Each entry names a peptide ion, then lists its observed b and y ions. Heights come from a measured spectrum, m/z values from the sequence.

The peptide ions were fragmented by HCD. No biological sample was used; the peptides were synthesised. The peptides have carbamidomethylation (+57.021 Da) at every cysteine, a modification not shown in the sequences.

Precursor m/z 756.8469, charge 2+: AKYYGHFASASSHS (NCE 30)
mz=200.139 int=63 b2
mz=243.109 int=85 y2
mz=330.141 int=31 y3
mz=363.203 int=43 b3
mz=417.173 int=17 y4
mz=465.707 int=20 y9++
mz=488.210 int=14 y5
mz=494.218 int=16 y10++
mz=526.266 int=24 b4
mz=575.242 int=33 y6
mz=575.749 int=19 y11++
mz=583.287 int=21 b5
mz=646.279 int=45 y7
mz=657.281 int=100 y12++
mz=704.326 int=55 b13++
mz=720.346 int=41 b6
mz=721.328 int=38 y13++
mz=793.348 int=62 y8
mz=867.415 int=34 b7
mz=930.406 int=29 y9
mz=938.452 int=26 b8
mz=987.428 int=75 y10
mz=1025.484 int=11 b9
mz=1096.521 int=19 b10
mz=1150.491 int=56 y11
mz=1183.553 int=13 b11
mz=1270.585 int=53 b12
mz=1313.555 int=30 y12

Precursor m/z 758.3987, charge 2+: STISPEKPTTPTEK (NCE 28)
mz=147.113 int=14 y1
mz=189.087 int=19 b2
mz=276.155 int=14 y2
mz=302.171 int=17 b3
mz=377.203 int=3 y3
mz=389.203 int=37 b4
mz=451.253 int=3 y8++
mz=474.256 int=50 y4
mz=515.774 int=3 y9++
mz=564.301 int=75 y10++
mz=575.304 int=6 y5
mz=607.817 int=90 y11++
mz=615.298 int=4 b6
mz=664.359 int=37 y12++
mz=676.351 int=4 y6
mz=714.883 int=12 y13++
mz=743.393 int=10 b7
mz=773.404 int=69 y7
mz=901.499 int=20 y8
mz=941.494 int=4 b9
mz=1030.542 int=8 y9
mz=1042.542 int=26 b10
mz=1127.594 int=100 y10
mz=1214.626 int=41 y11
mz=1240.642 int=6 b12
mz=1327.710 int=8 y12
mz=1369.685 int=11 b13

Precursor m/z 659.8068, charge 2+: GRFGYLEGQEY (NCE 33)
mz=182.081 int=69 y1
mz=214.130 int=9 b2
mz=311.124 int=10 y2
mz=347.687 int=4 b6++
mz=361.198 int=3 b3
mz=412.208 int=7 b7++
mz=418.220 int=6 b4
mz=439.182 int=1 y3
mz=440.719 int=4 b8++
mz=504.749 int=2 b9++
mz=569.270 int=8 b10++
mz=581.283 int=34 b5
mz=625.246 int=1 y5
mz=694.367 int=63 b6
mz=823.410 int=100 b7
mz=880.431 int=37 b8
mz=1008.490 int=62 b9
mz=1137.532 int=21 b10

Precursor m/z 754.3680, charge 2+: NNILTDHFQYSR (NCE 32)
mz=175.119 int=6 y1
mz=229.093 int=100 b2
mz=262.151 int=7 y2
mz=342.177 int=51 b3
mz=419.204 int=6 y6++
mz=425.214 int=9 y3
mz=455.261 int=4 b4
mz=476.717 int=2 y7++
mz=527.241 int=9 y8++
mz=553.273 int=11 y4
mz=583.783 int=16 y9++
mz=640.325 int=9 y10++
mz=671.336 int=1 b6
mz=697.347 int=5 y11++
mz=700.341 int=21 y5
mz=808.395 int=3 b7
mz=837.400 int=51 y6
mz=952.427 int=25 y7
mz=955.463 int=2 b8
mz=1053.475 int=62 y8
mz=1083.522 int=2 b9
mz=1166.559 int=62 y9
mz=1279.643 int=11 y10

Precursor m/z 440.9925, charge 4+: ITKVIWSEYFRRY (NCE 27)
mz=182.081 int=6 y1
mz=215.139 int=4 b2
mz=340.835 int=1 y7+++
mz=343.234 int=2 b3
mz=371.237 int=3 b6++
mz=402.711 int=7 y5++
mz=402.861 int=2 y8+++
mz=442.302 int=9 b4
mz=467.233 int=8 y6++
mz=510.749 int=60 y7++
mz=516.277 int=20 y11+++
mz=549.960 int=100 y12+++
mz=555.386 int=4 b5
mz=603.788 int=62 y8++
mz=660.330 int=48 y9++
mz=709.864 int=97 y10++
mz=773.912 int=2 y11++

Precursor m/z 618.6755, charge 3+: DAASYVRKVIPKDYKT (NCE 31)
mz=120.066 int=32 y1
mz=187.071 int=100 b2
mz=248.160 int=13 y2
mz=258.108 int=31 b3
mz=345.140 int=9 b4
mz=376.203 int=21 y6++
mz=411.224 int=29 y3
mz=432.745 int=2 y7++
mz=482.279 int=7 y8++
mz=495.772 int=24 b9++
mz=508.204 int=1 b5
mz=526.251 int=7 y4
mz=552.314 int=15 b10++
mz=600.840 int=1 b11++
mz=624.377 int=2 y10++
mz=654.346 int=5 y5
mz=664.888 int=4 b12++
mz=673.911 int=9 y11++
mz=722.401 int=22 b13++
mz=751.398 int=53 y6
mz=755.443 int=16 y12++
mz=763.373 int=2 b7
mz=798.959 int=52 y13++
mz=803.933 int=11 b14++
mz=834.478 int=66 y14++
mz=864.483 int=10 y7
mz=867.981 int=12 b15++
mz=891.468 int=5 b8
mz=990.537 int=4 b9
mz=1103.621 int=11 b10

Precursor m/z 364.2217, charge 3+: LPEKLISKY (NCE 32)
mz=182.081 int=51 y1
mz=199.108 int=100 y3++
mz=310.176 int=49 y2
mz=376.239 int=7 y6++
mz=397.208 int=64 y3
mz=440.761 int=6 y7++
mz=468.282 int=77 b4
mz=489.287 int=28 y8++
mz=510.292 int=32 y4
mz=581.366 int=21 b5
mz=623.376 int=27 y5
mz=751.471 int=33 y6
mz=880.514 int=17 y7

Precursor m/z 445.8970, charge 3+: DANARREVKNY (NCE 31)
mz=182.081 int=43 y1
mz=187.071 int=6 b2
mz=296.124 int=6 y2
mz=342.680 int=2 b6++
mz=407.202 int=11 b7++
mz=424.219 int=2 y3
mz=456.736 int=4 b8++
mz=518.288 int=2 y8++
mz=520.783 int=100 b9++
mz=575.310 int=7 y9++
mz=577.805 int=74 b10++
mz=610.828 int=6 y10++

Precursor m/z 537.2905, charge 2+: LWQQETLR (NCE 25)
mz=175.119 int=5 y1
mz=288.203 int=3 y2
mz=300.171 int=47 b2
mz=387.709 int=9 y6++
mz=389.251 int=7 y3
mz=428.229 int=7 b3
mz=480.749 int=26 y7++
mz=518.293 int=11 y4
mz=556.288 int=2 b4
mz=646.352 int=36 y5
mz=685.330 int=2 b5
mz=774.410 int=100 y6
mz=960.490 int=8 y7

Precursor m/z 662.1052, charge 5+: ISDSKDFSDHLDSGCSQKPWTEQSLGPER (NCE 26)
mz=175.119 int=7 y1
mz=201.123 int=2 b2
mz=229.622 int=7 y4++
mz=286.164 int=4 y5++
mz=304.162 int=2 y2
mz=316.150 int=1 b3
mz=329.680 int=3 y6++
mz=393.709 int=2 y7++
mz=401.214 int=25 y3
mz=458.236 int=100 y4
mz=531.277 int=2 b5
mz=566.749 int=6 b10++
mz=571.320 int=27 y5
mz=623.291 int=4 b11++
mz=646.304 int=2 b6
mz=658.352 int=41 y6
mz=680.804 int=18 b12++
mz=702.313 int=3 b19+++
mz=724.320 int=3 b13++
mz=752.831 int=6 b14++
mz=764.339 int=11 b20+++
mz=771.362 int=2 y20+++
mz=786.410 int=12 y7
mz=798.022 int=11 b21+++
mz=832.846 int=5 b15++
mz=841.036 int=19 b22+++
mz=876.362 int=4 b16++
mz=880.405 int=2 b8
mz=883.722 int=6 b23+++
mz=912.733 int=8 b24+++
mz=915.453 int=2 y8
mz=940.392 int=11 b17++
mz=995.432 int=2 b9
mz=1004.439 int=4 b18++

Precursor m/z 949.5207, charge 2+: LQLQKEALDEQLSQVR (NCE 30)
mz=175.119 int=15 y1
mz=242.150 int=100 b2
mz=355.234 int=23 b3
mz=483.293 int=15 b4
mz=489.278 int=15 y4
mz=602.362 int=8 y5
mz=708.378 int=23 y12++
mz=730.421 int=15 y6
mz=740.430 int=23 b6
mz=772.407 int=23 y13++
mz=811.467 int=23 b7
mz=828.949 int=85 y14++
mz=859.463 int=46 y7
mz=892.979 int=15 y15++
mz=924.551 int=15 b8
mz=974.490 int=54 y8
mz=1039.578 int=23 b9
mz=1087.574 int=46 y9
mz=1158.611 int=77 y10
mz=1287.654 int=92 y11
mz=1415.749 int=62 y12
mz=1543.807 int=15 y13
mz=1656.891 int=15 y14

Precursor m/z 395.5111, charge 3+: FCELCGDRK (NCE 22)
mz=147.113 int=1 y1
mz=152.111 int=7 y2++
mz=303.214 int=5 y2
mz=308.106 int=8 b2
mz=318.150 int=5 y5++
mz=374.692 int=7 y6++
mz=418.241 int=1 y3
mz=437.149 int=6 b3
mz=439.213 int=37 y7++
mz=475.262 int=14 y4
mz=519.229 int=100 y8++
mz=550.233 int=3 b4
mz=635.293 int=9 y5
mz=748.377 int=5 y6

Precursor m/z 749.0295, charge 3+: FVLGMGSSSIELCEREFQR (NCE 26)
mz=247.144 int=42 b2
mz=360.228 int=6 b3
mz=417.250 int=4 b4
mz=548.290 int=2 b5
mz=569.277 int=1 y8++
mz=633.798 int=1 y9++
mz=690.340 int=2 y10++
mz=733.856 int=4 y11++
mz=735.390 int=1 y5
mz=777.372 int=8 y12++
mz=820.888 int=12 y13++
mz=849.399 int=60 y14++
mz=914.919 int=20 y15++
mz=943.430 int=80 y16++
mz=999.972 int=100 y17++
mz=1049.506 int=3 y18++

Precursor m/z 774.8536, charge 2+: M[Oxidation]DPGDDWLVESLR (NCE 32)
mz=175.119 int=21 y1
mz=263.070 int=41 b2
mz=288.203 int=8 y2
mz=360.122 int=4 b3
mz=375.235 int=37 y3
mz=417.144 int=4 b4
mz=504.278 int=53 y4
mz=532.171 int=3 b5
mz=603.346 int=65 y5
mz=643.822 int=100 y11++
mz=647.198 int=2 b6
mz=701.336 int=3 y12++
mz=716.430 int=57 y6
mz=833.277 int=3 b7
mz=902.509 int=44 y7
mz=946.361 int=3 b8
mz=1017.536 int=26 y8
mz=1045.430 int=2 b9
mz=1132.563 int=15 y9
mz=1189.585 int=31 y10
mz=1286.638 int=75 y11
mz=1401.664 int=3 y12